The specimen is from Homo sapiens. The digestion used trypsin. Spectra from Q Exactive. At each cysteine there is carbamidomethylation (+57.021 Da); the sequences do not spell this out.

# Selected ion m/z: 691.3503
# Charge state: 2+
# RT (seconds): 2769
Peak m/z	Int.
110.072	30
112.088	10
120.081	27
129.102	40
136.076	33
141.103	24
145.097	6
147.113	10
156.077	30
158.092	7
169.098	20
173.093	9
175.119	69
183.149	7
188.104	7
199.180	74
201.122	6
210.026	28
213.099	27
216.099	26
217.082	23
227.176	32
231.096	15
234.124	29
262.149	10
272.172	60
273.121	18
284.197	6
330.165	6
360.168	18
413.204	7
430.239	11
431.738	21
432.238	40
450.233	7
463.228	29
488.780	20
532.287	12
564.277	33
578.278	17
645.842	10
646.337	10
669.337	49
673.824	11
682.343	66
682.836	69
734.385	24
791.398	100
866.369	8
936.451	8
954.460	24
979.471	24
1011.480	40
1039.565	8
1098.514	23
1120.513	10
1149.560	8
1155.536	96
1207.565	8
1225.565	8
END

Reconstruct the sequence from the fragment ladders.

The neutral mass of the precursor (m/z 691.3503, 2+) is 1380.686 Da.

y series, read from the C-terminus, beginning at water plus a proton (19.018):
y1 175.119: +156.101 = R
y2 262.149: +87.030 = S
y 463.228: +201.079 = a mass that would fit N + S
y 564.277: +101.049 = T
y 734.385: +170.108 = a mass that would fit A + V, or G + L/I
y 791.398: +57.013 = G
y 954.460: +163.062 = Y
y 1011.480: +57.020 = G
y 1098.514: +87.034 = S
y 1155.536: +57.022 = G
From the last y ion to the intact peptide (MH+): 226.16 = perhaps L/I + L/I

b-ion series, N-terminus onward, starting at 1.007 (a proton):
b2 227.176: +226.169 = perhaps L/I + L/I
b3 284.197: +57.021 = G

Combined: [226.169]GSGYG[170.108]T[201.079]SR. These steps give only the mass of each gap.

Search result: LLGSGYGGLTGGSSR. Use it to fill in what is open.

LL weighs 226.168, for the gap of 226.169.
GL weighs 170.106, for the gap of 170.108.
GGS weighs 201.075, for the gap of 201.079.
The whole peptide comes to 1380.700 Da, against 1380.686 measured.

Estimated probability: 0.90
Fragment assignments: 791.398 (y9); 1155.536 (y13); 199.180 (a2); 175.119 (y1); 682.836 (precursor-NH3²⁺); 682.343 (precursor-H2O²⁺); 1011.480 (y11); 564.277 (y6); 136.076 (Y immonium); 227.176 (b2); 463.228 (y5); 216.099 (int TGG); 734.385 (y8); 954.460 (y10); 1098.514 (y12); 578.278 (y13²⁺); 262.149 (y2); 112.088 (R-NH3 immonium); 936.451 (y10-H2O); 158.092 (y1-NH3); 284.197 (b3)